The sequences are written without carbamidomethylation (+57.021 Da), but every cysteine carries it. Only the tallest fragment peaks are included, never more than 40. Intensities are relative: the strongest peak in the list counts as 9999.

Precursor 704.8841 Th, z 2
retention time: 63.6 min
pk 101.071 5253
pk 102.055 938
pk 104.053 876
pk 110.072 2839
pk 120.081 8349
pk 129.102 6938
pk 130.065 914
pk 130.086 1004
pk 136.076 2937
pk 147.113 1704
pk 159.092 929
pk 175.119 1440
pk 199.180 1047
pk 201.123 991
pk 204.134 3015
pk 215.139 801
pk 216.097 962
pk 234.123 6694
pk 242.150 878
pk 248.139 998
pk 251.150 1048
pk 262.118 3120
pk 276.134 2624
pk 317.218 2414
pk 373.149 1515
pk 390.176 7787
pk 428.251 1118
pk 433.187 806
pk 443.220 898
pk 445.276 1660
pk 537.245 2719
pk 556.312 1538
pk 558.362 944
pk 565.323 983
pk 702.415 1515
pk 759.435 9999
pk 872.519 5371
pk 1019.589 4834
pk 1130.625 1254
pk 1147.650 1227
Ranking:
  NFQFIGGSLQIGK - 0.99
Mods: none
Molecular formula: C65H101N17O18
Calculated monoisotopic mass: 1407.7510 Da
Precursor mass error: +1.8 ppm
Fragment assignments:
pk 101.071 5253 = immonium Q
pk 102.055 938 = ?
pk 104.053 876 = ?
pk 110.072 2839 = ?
pk 120.081 8349 = immonium F
pk 129.102 6938 = y1-H2O
pk 130.065 914 = ?
pk 130.086 1004 = y1-NH3
pk 136.076 2937 = ?
pk 147.113 1704 = y1
pk 159.092 929 = ?
pk 175.119 1440 = ?
pk 199.180 1047 = ?
pk 201.123 991 = int(SL)
pk 204.134 3015 = y2
pk 215.139 801 = ?
pk 216.097 962 = ?
pk 234.123 6694 = a2
pk 242.150 878 = int(LQ)
pk 248.139 998 = int(FQ-CO)
pk 251.150 1048 = ?
pk 262.118 3120 = b2
pk 276.134 2624 = int(FQ)
pk 317.218 2414 = y3
pk 373.149 1515 = b3-NH3
pk 390.176 7787 = b3
pk 428.251 1118 = y4-NH3
pk 433.187 806 = ?
pk 443.220 898 = ?
pk 445.276 1660 = y4
pk 537.245 2719 = b4
pk 556.312 1538 = ?
pk 558.362 944 = y5
pk 565.323 983 = y11-H2O++
pk 702.415 1515 = y7
pk 759.435 9999 = y8
pk 872.519 5371 = y9
pk 1019.589 4834 = y10
pk 1130.625 1254 = y11-NH3
pk 1147.650 1227 = y11

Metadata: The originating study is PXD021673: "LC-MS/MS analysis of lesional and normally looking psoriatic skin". Species: Homo sapiens. Recorded for this sample: material: healthy skin; clinical group: healthy volunteer. The proteins were cleaved with trypsin. Spectra from Q Exactive, fragmentation method HCD.